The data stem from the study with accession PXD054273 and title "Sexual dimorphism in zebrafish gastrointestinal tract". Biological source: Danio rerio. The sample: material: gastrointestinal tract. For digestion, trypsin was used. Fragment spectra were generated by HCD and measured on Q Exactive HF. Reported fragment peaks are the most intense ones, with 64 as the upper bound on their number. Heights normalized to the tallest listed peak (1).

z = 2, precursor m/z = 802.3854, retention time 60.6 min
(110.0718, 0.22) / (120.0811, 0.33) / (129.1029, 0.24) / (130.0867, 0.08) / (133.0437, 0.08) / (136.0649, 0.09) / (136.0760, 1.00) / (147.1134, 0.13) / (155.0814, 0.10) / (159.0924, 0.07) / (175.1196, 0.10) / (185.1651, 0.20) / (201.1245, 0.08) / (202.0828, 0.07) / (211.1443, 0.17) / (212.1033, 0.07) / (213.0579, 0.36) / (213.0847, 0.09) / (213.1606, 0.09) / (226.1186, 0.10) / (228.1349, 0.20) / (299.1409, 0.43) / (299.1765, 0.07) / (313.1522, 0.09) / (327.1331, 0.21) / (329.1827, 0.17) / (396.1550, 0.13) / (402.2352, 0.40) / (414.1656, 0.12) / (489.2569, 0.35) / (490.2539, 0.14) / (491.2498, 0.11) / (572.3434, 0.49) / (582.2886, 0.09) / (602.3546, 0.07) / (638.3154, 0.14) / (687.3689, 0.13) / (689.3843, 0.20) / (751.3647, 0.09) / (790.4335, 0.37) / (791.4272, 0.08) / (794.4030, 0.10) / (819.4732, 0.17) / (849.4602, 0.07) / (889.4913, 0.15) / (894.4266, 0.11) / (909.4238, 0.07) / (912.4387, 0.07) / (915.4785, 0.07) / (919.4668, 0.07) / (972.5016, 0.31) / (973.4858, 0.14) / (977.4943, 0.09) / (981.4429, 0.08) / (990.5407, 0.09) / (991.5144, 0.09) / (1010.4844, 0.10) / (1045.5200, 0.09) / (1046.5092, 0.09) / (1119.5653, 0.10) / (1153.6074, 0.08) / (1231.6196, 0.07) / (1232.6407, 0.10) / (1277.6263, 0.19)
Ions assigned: 136.08 is imm(Y), 572.34 is y5, 299.14 is a2, 120.08 is imm(F), 972.50 is y9, 129.10 is y1-H2O, 327.13 is b2, 1277.63 is y12, 329.18 is internal-SLQ, 147.11 is y1, 396.16 is b3-H2O, 687.37 is y6, 414.17 is b3, 1119.57 is y10, 130.09 is y1-NH3, 915.48 is y8
Ranking:
#1 YYSAFGLDDPSLQK, probability 0.99
Modified residues: none
Molecular formula: C74H106N16O24
Calculated monoisotopic mass: 1602.7566 Da
Precursor error: -0.2 ppm
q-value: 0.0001
Source protein: Irgf1 protein (irgf1, A9JRC3)
Protein positions: 290-303
Taxon: Danio rerio
Precursor neutral mass: 1602.756 Da